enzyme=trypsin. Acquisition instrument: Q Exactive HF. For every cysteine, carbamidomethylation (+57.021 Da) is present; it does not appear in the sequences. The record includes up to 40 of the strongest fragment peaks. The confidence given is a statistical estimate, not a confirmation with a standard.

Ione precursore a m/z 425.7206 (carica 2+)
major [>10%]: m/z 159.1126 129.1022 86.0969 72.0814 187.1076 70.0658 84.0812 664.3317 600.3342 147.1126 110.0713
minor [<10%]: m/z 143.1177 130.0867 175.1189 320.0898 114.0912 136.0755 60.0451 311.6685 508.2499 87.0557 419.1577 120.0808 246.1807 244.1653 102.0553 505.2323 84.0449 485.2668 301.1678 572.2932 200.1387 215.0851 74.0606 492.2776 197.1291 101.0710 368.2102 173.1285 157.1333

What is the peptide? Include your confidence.
SVGDM[Oxidation]VVK 0.99

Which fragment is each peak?
  147.1126 y1 +K
  246.1807 y2 +V
  664.3317 y6
  187.1076 b2 +SV
  129.1022 y1-H2O
  130.0867 y1-NH3
  600.3342 y6-CH4SO
  60.0451 a1
  159.1126 a2
  320.0898 int. GDM[Oxidation]
  419.1577 int. VGDM[Oxidation]
  72.0814 V immonium
  84.0812 K-NH3 immonium